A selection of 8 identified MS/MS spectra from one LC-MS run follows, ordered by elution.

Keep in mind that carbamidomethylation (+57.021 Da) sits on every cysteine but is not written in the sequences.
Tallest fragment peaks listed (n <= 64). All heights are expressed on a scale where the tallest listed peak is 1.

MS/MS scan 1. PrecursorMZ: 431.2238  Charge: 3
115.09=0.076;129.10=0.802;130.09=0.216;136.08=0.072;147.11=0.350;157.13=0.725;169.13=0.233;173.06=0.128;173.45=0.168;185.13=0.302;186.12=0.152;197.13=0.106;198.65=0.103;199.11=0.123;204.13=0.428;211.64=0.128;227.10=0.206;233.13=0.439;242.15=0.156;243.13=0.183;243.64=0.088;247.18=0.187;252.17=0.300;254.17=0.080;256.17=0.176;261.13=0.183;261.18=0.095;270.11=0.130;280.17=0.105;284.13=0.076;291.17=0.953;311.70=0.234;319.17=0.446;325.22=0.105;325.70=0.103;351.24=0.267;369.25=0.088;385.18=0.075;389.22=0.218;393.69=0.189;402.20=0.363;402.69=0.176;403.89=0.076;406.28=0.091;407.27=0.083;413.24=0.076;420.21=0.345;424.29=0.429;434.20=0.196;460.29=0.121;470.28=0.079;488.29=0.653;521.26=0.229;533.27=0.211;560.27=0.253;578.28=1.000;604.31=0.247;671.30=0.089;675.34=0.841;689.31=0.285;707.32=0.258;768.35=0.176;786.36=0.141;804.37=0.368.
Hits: {"M[+15.9949]IKVPEGTESGK": 0.99}
Matched peaks:
y1-H2O	129.10
y1-NH3	130.09
y1	147.11
y2-H2O	186.12
b2-CH4SO	197.13
internal PE-CO	199.11
y2	204.13
internal PE	227.10
a2	233.13
b2	261.13
internal PEG	284.13
y3	291.17
b3-CH4SO	325.22
b3	389.22
y8-H2O^2	393.69
y4-H2O	402.20
y8^2	402.69
y4	420.21
b4-CH4SO	424.29
b4-H2O	470.28
b4	488.29
y5	521.26
y6-H2O	560.27
y6	578.28
y7-H2O	689.31
y7	707.32
y8-H2O	786.36
y8	804.37
Likely co-fragmented peptide: AIAAVDSGR [z=2] - b2 185.13, b3 256.17, y3 319.17, y4 434.20, y5 533.27, y6 604.31, y7 675.34

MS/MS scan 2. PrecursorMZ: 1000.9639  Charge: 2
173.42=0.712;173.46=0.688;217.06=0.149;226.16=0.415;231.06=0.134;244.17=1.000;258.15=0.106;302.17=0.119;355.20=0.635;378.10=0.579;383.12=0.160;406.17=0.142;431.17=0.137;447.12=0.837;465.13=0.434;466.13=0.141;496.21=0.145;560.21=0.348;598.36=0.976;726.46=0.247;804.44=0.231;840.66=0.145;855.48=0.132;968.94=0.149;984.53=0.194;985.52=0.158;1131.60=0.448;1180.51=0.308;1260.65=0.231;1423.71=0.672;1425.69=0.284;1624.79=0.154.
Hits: {"DDM[+15.9949]SIYEFEEKPKEPK": 0.99}
Matched peaks:
y2-H2O	226.16
b2	231.06
y2	244.17
y3-H2O	355.20
b3	378.10
b4-H2O	447.12
b4	465.13
b5-H2O	560.21
y5	598.36
y6	726.46
y7	855.48
y8	984.53
y9	1131.60
y10	1260.65
y11	1423.71

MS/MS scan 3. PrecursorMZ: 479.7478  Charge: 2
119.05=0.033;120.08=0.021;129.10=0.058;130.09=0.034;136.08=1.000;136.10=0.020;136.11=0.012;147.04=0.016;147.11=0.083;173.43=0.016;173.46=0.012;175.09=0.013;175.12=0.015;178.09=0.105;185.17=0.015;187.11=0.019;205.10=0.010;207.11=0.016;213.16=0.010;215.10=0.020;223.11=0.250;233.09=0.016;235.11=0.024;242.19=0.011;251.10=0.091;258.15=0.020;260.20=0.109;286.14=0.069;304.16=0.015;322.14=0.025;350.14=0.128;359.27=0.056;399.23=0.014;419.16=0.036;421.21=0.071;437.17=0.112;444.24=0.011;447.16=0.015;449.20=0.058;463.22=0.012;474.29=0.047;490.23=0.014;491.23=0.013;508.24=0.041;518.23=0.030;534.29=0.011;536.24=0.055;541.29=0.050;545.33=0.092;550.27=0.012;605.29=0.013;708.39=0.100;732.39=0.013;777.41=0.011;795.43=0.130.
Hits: {"YSYADVIK": 0.99}
Matched peaks:
y1-H2O	129.10
y1-NH3	130.09
imm Y	136.08
y1	147.11
internal VI-CO	185.17
internal DV-CO	187.11
internal YA-CO	207.11
internal VI	213.16
internal DV	215.10
a2	223.11
b2-H2O	233.09
internal YA	235.11
y2-H2O	242.19
b2	251.10
y2	260.20
internal ADV	286.14
internal SYA	322.14
internal YAD	350.14
y3	359.27
internal ADVI	399.23
internal SYAD	437.17
internal YADV	449.20
y4	474.29
y5	545.33
y6	708.39
y7-H2O	777.41
y7	795.43

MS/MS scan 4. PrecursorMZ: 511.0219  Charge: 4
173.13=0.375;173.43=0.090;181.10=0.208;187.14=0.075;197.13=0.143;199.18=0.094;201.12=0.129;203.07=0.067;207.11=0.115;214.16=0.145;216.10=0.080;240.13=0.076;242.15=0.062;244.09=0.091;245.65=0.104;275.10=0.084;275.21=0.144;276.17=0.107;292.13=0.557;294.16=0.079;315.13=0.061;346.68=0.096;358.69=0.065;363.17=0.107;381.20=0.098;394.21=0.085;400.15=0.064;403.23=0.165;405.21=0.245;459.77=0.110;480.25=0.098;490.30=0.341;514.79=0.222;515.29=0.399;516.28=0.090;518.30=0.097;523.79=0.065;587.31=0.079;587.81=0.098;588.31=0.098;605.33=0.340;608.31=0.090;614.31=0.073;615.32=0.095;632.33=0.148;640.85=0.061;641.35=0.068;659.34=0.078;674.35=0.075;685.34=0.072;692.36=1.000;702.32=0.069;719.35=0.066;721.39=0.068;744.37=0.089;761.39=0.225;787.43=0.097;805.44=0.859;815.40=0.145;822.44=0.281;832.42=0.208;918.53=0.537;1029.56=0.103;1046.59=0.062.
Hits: {"FKEINEAYQILSDSQKK": 0.99}
Matched peaks:
internal LS-CO	173.13
internal LS	201.12
internal SD	203.07
internal QI-CO	214.16
internal SQ	216.10
internal QI	242.15
internal NE	244.09
y4^2	245.65
y2	275.21
b2	276.17
internal YQ	292.13
y5-H2O^2	294.16
internal NEA	315.13
y6^2	346.68
internal AYQ	363.17
b6^2	381.20
y7^2	403.23
b3	405.21
y8^2	459.77
y4	490.30
y9-H2O^2	514.79
y9-NH3^2	515.29
b4	518.30
y9^2	523.79
y5-NH3	588.31
y5	605.33
b5-NH3	615.32
y11^2	640.85
y11^2 iso1	641.35
y6-H2O	674.35
y6	692.36
b6	761.39
y7-H2O	787.43
y7	805.44
b7-NH3	815.40
b7	832.42
y8	918.53
y9-NH3	1029.56
y9	1046.59

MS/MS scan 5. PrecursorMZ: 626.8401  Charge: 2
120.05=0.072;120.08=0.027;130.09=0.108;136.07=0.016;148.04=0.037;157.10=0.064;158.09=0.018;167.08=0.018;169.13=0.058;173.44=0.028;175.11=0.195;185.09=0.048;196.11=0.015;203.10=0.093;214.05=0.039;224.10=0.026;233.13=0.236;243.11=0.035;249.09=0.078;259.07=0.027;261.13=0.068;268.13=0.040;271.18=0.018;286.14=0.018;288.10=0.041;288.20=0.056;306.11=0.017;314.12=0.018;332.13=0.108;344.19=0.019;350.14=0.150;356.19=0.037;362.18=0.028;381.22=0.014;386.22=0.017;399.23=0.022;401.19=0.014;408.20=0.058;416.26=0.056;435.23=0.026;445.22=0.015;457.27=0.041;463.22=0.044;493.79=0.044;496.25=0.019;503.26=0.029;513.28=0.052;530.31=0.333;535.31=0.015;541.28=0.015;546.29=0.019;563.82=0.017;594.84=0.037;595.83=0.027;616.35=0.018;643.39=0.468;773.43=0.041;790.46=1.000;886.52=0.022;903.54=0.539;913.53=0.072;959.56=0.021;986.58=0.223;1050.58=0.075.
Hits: {"TTM[+15.9949]IFINQIR": 0.99}
Matched peaks:
imm F	120.08
y1-NH3	158.09
b2-H2O	185.09
b2	203.10
internal M[+15.9949]I-CO	233.13
internal NQ	243.11
internal TM[+15.9949]	249.09
internal M[+15.9949]I	261.13
y2-NH3	271.18
b3-CH4SO	286.14
y2	288.20
b3-H2O	332.13
b3	350.14
internal INQ	356.19
internal TM[+15.9949]I	362.18
y3-NH3	399.23
internal M[+15.9949]IF	408.20
y3	416.26
a4	435.23
b4-H2O	445.22
b4	463.22
internal FINQ	503.26
y4-NH3	513.28
y4	530.31
b5-CH4SO	546.29
parent-CH4SO^2	594.84
y5	643.39
y6-NH3	773.43
y6	790.46
y7-NH3	886.52
y7	903.54
y8-CH4SO	986.58
y8	1050.58

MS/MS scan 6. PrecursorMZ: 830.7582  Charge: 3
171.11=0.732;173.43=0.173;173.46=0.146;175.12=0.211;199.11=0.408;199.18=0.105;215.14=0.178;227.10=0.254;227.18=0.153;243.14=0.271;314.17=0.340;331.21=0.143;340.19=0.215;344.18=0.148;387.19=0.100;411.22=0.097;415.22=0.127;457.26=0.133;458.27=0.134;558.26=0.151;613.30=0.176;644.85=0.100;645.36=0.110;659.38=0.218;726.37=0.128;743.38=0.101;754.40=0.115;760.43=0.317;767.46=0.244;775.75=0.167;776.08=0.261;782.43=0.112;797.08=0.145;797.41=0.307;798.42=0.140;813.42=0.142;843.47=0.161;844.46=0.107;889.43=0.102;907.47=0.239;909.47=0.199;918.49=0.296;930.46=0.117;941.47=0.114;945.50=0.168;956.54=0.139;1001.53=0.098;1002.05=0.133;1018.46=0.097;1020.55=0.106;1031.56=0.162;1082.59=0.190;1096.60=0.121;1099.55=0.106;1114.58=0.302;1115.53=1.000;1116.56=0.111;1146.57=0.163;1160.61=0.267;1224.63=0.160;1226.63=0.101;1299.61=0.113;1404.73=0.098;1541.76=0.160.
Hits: {"TPPELASDIVDKGM[+15.9949]IM[+15.9949]TGGGSLIR": 0.90}
Matched peaks:
a2	171.11
y1	175.12
b2	199.11
internal ELA	314.17
internal PEL	340.19
internal LASD	387.19
internal PELA	411.22
y7	659.38
y8	760.43
y23^3	797.08
y23^3 iso1	797.41
y9-CH4SO	843.47
y17-NH3^2	889.43
y9	907.47
y18-CH4SO^2	909.47
y18^2	941.47
y10	1020.55
y22-CH4SO^2	1114.58
y22^2	1146.57
y12-CH4SO	1160.61
y12	1224.63

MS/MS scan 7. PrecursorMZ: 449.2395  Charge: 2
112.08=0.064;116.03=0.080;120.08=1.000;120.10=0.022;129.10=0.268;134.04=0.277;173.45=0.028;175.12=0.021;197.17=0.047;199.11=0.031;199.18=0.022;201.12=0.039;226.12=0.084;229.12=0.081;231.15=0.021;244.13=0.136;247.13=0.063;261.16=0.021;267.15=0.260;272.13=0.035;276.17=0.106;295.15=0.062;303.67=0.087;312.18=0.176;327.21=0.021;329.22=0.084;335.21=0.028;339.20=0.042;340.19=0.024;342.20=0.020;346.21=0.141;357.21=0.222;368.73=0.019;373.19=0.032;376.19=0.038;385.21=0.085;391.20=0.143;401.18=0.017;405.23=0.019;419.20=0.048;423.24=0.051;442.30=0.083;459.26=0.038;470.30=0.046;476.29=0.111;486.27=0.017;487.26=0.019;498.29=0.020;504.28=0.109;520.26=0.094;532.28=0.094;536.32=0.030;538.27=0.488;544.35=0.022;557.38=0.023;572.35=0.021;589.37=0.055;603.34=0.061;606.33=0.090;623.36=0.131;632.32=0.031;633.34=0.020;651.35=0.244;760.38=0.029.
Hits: {"FFKDIID": 0.98}
Matched peaks:
y1-H2O	116.03
imm F	120.08
y1	134.04
y2-H2O	229.12
internal KD	244.13
y2	247.13
a2	267.15
internal FK	276.17
b2	295.15
y3-H2O	342.20
internal KDI	357.21
internal FKD	391.20
b3-H2O	405.23
b3	423.24
internal KDII	470.30
internal FKDI	504.28
b4-H2O	520.26
b4	538.27
y5	603.34
a5	623.36
b5-H2O	633.34
b5	651.35

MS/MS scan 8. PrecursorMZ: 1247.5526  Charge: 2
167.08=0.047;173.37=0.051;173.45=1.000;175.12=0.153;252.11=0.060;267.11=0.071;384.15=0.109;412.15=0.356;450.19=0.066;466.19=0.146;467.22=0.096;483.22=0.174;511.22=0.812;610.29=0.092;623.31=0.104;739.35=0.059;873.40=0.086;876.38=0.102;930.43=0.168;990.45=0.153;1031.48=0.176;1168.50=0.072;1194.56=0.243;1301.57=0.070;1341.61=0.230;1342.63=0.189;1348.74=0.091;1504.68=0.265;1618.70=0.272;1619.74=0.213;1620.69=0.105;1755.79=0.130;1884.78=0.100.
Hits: {"[-17.0265]-QGENVVEHNYFYTGSYGVYER": 0.99}
Matched peaks:
y1	175.12
internal EH	267.11
a4	384.15
b4	412.15
y3	467.22
a5	483.22
b5	511.22
b6	610.29
y5	623.31
y7	873.40
b8	876.38
y8	930.43
b9	990.45
y9	1031.48
y10	1194.56
y11	1341.61
y12	1504.68
y13	1618.70
y14	1755.79

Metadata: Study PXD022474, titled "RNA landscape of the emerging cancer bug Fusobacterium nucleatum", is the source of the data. Taxonomy: Fusobacterium nucleatum subsp. nucleatum ATCC 23726. Recorded for this sample: strain: ATCC 23726. The proteins had been digested by trypsin. Tandem mass spectra were obtained on Orbitrap Fusion by means of HCD fragmentation.